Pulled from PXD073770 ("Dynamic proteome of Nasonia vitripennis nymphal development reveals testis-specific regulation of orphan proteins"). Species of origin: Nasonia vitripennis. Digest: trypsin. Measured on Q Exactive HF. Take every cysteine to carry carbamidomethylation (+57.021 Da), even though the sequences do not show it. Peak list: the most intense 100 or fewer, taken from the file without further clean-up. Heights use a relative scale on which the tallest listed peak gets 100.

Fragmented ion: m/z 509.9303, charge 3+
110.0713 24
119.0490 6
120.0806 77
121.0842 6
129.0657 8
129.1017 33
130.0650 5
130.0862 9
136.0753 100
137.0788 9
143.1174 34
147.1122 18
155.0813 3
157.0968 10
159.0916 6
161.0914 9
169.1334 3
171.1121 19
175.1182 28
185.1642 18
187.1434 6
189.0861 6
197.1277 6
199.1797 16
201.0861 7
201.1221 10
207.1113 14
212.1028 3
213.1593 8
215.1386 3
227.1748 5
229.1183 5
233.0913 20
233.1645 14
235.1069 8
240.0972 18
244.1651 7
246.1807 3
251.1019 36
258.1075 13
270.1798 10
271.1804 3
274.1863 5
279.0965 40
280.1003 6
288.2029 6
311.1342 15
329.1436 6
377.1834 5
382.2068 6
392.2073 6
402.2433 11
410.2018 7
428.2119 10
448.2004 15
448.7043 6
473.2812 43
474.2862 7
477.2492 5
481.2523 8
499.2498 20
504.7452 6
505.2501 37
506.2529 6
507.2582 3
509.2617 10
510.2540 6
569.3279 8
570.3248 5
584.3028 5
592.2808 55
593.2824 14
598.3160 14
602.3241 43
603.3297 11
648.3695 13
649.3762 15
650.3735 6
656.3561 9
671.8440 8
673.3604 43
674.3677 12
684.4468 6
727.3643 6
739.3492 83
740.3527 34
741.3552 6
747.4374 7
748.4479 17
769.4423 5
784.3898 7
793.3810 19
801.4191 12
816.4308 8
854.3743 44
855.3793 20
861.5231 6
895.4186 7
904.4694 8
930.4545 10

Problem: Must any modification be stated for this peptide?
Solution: No.

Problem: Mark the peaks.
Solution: y6 at 673.3604, y4 at 473.2812, y5 at 602.3241, a2 at 143.1174, y1 at 175.1182, b5 at 499.2498, b2 at 171.1121, int. EQA-H2O at 311.1342, b6 at 598.3160, y6 iso1 at 674.3677, y7 at 801.4191, y5 iso1 at 603.3297, y3 at 402.2433, y8 at 930.4545, b4 at 428.2119, y4 iso1 at 474.2862, b4-H2O at 410.2018, y7-NH3 at 784.3898, y7-H2O++ at 392.2073, b7 at 727.3643, int. EQA at 329.1436, y2 at 288.2029, a6 at 570.3248

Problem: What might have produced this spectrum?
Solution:
1. AVEQAVEQAEANIR (99%)